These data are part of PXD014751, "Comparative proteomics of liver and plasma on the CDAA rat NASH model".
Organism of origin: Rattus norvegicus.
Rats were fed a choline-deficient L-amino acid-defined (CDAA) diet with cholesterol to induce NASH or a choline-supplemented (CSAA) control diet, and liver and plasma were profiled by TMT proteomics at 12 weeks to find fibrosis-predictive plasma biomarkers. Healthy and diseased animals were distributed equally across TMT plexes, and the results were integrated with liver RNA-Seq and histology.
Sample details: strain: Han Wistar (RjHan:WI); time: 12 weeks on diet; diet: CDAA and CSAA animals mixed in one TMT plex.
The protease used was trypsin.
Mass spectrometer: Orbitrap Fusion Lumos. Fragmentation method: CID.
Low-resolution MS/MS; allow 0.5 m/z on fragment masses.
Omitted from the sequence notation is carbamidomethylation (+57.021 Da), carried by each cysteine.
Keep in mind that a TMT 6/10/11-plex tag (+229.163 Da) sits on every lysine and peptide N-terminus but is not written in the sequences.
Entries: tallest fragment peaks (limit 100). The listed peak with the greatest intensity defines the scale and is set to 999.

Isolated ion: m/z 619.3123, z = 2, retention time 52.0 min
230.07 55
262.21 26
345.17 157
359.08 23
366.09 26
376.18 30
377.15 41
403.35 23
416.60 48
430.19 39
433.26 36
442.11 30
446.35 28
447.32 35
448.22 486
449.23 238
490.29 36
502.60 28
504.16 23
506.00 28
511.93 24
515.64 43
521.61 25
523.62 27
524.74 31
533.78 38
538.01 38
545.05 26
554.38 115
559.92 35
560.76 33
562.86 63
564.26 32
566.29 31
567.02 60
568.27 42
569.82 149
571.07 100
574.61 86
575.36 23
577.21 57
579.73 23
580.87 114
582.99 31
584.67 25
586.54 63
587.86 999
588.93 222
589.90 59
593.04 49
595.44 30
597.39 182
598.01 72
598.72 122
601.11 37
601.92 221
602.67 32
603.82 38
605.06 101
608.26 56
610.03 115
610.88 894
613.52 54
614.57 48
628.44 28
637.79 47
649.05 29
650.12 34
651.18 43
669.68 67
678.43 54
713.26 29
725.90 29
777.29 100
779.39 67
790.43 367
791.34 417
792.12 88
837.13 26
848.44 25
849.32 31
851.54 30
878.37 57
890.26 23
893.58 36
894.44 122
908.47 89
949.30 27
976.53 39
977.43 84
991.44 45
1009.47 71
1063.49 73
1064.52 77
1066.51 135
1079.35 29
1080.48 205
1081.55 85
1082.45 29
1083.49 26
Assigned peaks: 262.21 [y2 +SR], 448.22 [y4 +SV], 345.17 [b1 +D], 446.35 [b2 +T], 790.43 [b5 +QTD], 976.53 [b7 +SV], 1063.49 [b8 +S], 430.19 [y4-H2O]
Peptide call: DTQTDSVSR
Chance of being right: 90%
Next best: none
Calculated monoisotopic mass: 1236.6149 Da | Bonds covered: 5 of 8 | Source protein: Protein phosphatase 1 regulatory subunit 12A (Ppp1r12a, Q10728) | Residues: 883-891 | Organism: Rattus norvegicus | Measured neutral mass: 1236.610 Da